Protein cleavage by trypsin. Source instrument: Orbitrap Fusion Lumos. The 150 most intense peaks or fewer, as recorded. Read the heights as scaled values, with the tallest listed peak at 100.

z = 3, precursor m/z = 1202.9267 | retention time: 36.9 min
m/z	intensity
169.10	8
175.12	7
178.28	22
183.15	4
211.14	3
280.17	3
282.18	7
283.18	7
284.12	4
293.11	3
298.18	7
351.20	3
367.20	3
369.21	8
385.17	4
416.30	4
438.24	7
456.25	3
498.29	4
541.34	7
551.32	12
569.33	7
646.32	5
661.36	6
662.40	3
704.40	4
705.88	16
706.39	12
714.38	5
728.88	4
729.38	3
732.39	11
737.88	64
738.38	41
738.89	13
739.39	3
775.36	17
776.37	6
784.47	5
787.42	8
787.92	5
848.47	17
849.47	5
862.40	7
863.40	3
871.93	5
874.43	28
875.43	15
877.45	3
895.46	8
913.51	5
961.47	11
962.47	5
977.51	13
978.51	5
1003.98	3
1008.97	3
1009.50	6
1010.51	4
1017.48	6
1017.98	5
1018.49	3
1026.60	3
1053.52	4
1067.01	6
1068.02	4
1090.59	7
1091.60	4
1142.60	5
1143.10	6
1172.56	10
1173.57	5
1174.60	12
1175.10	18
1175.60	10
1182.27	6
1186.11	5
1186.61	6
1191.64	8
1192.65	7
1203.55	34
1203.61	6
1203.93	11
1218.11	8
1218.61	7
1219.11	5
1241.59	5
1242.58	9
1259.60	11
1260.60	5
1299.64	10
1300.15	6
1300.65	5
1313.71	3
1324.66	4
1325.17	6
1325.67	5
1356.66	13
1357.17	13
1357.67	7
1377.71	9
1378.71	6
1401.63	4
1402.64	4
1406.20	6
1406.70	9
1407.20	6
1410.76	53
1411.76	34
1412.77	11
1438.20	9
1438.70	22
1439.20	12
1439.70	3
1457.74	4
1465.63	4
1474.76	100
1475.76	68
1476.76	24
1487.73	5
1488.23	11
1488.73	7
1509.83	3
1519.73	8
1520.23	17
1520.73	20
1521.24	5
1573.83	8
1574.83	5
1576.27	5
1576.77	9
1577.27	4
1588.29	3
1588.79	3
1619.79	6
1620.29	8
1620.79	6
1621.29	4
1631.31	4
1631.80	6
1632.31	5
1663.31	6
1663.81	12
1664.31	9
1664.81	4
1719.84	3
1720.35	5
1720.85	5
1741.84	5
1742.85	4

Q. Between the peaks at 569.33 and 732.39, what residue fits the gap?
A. Gap 163.06: tyrosine (Y), residue mass 163.06.

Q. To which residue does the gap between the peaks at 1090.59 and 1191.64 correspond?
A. With a residue mass of 101.05, threonine (T) matches the gap of 101.05.

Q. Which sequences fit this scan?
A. APISSLYYNYSPGKAEYEVPGETIEGEM[+15.9949]VLKR
Estimated probability: 98%
Competing matches: -

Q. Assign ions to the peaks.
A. 175.12: y(1); 416.30: y(3); 662.40: y(5); 848.47: y(7); 977.51: y(8); 1090.59: y(9); 1191.64: y(10); 1377.71: y(12); 1474.76: y(13); 737.88: y(13)^2+; 1573.83: y(14); 787.42: y(14)^2+; 1174.60: y(21)^2+; 1218.11: y(22)^2+; 1299.64: y(23)^2+; 1438.20: y(25)^2+; 1519.73: y(26)^2+; 1576.27: y(27)^2+; 1619.79: y(28)^2+; 1663.31: y(29)^2+; 1719.84: y(30)^2+; 169.10: b(2); 282.18: b(3); 369.21: b(4); 456.25: b(5); 569.33: b(6); 732.39: b(7); 895.46: b(8); 1009.50: b(9); 1172.56: b(10); 1259.60: b(11); 1741.84: b(16); 1017.48: b(18)^2+; 1067.01: b(19)^2+; 784.47: y(7)-CH4SO; 913.51: y(8)-CH4SO; 1026.60: y(9)-CH4SO; 1313.71: y(12)-CH4SO; 1410.76: y(13)-CH4SO; 1457.74: y(13)-NH3; 705.88: y(13)-CH4SO^2+; 728.88: y(13)-H2O^2+; 1509.83: y(14)-CH4SO; 1142.60: y(21)-CH4SO^2+; 1186.11: y(22)-CH4SO^2+; 1406.20: y(25)-CH4SO^2+; 1487.73: y(26)-CH4SO^2+; 1631.31: y(29)-CH4SO^2+; 351.20: b(4)-H2O; 438.24: b(5)-H2O; 551.32: b(6)-H2O; 714.38: b(7)-H2O; 877.45: b(8)-H2O; 1241.59: b(11)-H2O; 1242.58: b(11)-NH3; 1008.97: b(18)-NH3^2+; 541.34: a(6); 704.40: a(7); 183.15: int. PI-CO; 211.14: int. PI; 280.17: int. PIS-H2O; 283.18: int. PGK; 284.12: int. PGE; 293.11: int. EY; 298.18: int. PIS; 385.17: int. PGET; 498.29: int. PISSL; 646.32: int. PGKAEY; 661.36: int. PISSLY; 706.39: y(13)-CH4SO^2+ isotope; 729.38: y(13)-H2O^2+ isotope; 738.38: y(13)^2+ isotope; 738.89: y(13)^2+ 2nd isotope; 739.39: y(13)^2+ 3rd isotope; 787.92: y(14)^2+ isotope; 849.47: y(7) isotope; 978.51: y(8) isotope; 1010.51: b(9) isotope; 1017.98: b(18)^2+ isotope; 1018.49: b(18)^2+ 2nd isotope; 1091.60: y(9) isotope; 1143.10: y(21)-CH4SO^2+ isotope; 1173.57: b(10) isotope; 1175.10: y(21)^2+ isotope; 1175.60: y(21)^2+ 2nd isotope; 1186.61: y(22)-CH4SO^2+ isotope; 1192.65: y(10) isotope; 1218.61: y(22)^2+ isotope; 1219.11: y(22)^2+ 2nd isotope; 1260.60: b(11) isotope; 1300.15: y(23)^2+ isotope; 1300.65: y(23)^2+ 2nd isotope; 1378.71: y(12) isotope; 1406.70: y(25)-CH4SO^2+ isotope; 1407.20: y(25)-CH4SO^2+ 2nd isotope; 1411.76: y(13)-CH4SO isotope; 1412.77: y(13)-CH4SO 2nd isotope; 1438.70: y(25)^2+ isotope; 1439.20: y(25)^2+ 2nd isotope; 1439.70: y(25)^2+ 3rd isotope; 1475.76: y(13) isotope; 1476.76: y(13) 2nd isotope; 1488.23: y(26)-CH4SO^2+ isotope; 1488.73: y(26)-CH4SO^2+ 2nd isotope; 1520.23: y(26)^2+ isotope; 1520.73: y(26)^2+ 2nd isotope; 1521.24: y(26)^2+ 3rd isotope; 1574.83: y(14) isotope; 1576.77: y(27)^2+ isotope; 1577.27: y(27)^2+ 2nd isotope; 1620.29: y(28)^2+ isotope; 1620.79: y(28)^2+ 2nd isotope; 1621.29: y(28)^2+ 3rd isotope; 1631.80: y(29)-CH4SO^2+ isotope; 1632.31: y(29)-CH4SO^2+ 2nd isotope; 1663.81: y(29)^2+ isotope; 1664.31: y(29)^2+ 2nd isotope; 1664.81: y(29)^2+ 3rd isotope; 1720.35: y(30)^2+ isotope; 1720.85: y(30)^2+ 2nd isotope; 1742.85: b(16) isotope

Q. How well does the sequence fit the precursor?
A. m/z (calc) = 1202.9273; error = -0.5 ppm.

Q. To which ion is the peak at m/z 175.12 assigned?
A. m/z 175.12, ion y(1), the last residue (R), charge 1+.

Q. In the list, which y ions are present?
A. y1, y3, y5, y7, y8, y9, y10, y12, y13, y14, y21, y22, y23, y25, y26, y27, y28, y29 and y30.

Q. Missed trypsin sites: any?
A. n = 2; after K14 and K31.